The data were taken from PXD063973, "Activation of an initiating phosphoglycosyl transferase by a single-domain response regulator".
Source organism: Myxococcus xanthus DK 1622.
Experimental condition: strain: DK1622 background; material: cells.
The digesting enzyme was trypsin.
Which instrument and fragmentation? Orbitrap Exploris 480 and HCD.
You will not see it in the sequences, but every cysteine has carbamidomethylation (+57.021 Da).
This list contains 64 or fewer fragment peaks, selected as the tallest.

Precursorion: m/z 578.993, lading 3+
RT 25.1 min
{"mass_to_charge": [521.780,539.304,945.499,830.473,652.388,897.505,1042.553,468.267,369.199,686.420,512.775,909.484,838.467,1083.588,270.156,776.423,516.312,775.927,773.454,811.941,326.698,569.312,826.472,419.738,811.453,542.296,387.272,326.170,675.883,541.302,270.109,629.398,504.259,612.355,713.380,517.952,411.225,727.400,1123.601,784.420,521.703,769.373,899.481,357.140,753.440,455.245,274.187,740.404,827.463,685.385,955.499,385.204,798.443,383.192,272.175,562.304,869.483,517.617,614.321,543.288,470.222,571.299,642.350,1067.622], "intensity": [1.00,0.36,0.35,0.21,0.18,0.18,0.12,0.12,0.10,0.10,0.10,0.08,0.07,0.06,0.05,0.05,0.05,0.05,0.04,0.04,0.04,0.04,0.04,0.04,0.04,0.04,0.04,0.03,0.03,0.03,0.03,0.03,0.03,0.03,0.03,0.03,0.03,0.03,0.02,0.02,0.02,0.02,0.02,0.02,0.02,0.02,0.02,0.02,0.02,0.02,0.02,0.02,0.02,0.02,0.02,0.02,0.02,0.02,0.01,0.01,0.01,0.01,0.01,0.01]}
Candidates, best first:
* LAAEKVDVAWLAVHGR - 99%
Modifications: none
Chemical formula: C79H127N23O21
Monoisotopic mass: 1733.9577 Da
Explained intensity: 37%
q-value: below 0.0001
Measured neutral mass: 1733.957 Da
Residues the ladder does not order: K5-V6, H14-R16
Fragment annotation: y5^2 (270.16), y6^2 (326.70), y3 (369.20), b4 (385.20), y7-17^2 (411.23), y7^2 (419.74), y4 (468.27), y14^3 (517.62), y14^3 isotope (517.95), y5 (539.30), y15^3 (541.30), b10^2 (542.30), y10^2 (562.30), y6 (652.39), y12^2 (675.88), b7 (727.40), y13^2 (740.40), y14^2 (775.93), y14^2 isotope (776.42), b8 (826.47), y7 (838.47), b9 (897.51), b10 (1083.59), y10 (1123.60)
Apparently also in the isolation window: LPDGSGLELVR (2+), giving y2 (274.19), b3 (326.17), b4 (383.19), y3 (387.27), b5 (470.22), y4 (516.31), y5 (629.40), y6 (686.42), b8 (769.37), y7 (773.45), y8 (830.47), y9 (945.50), y10 (1042.55)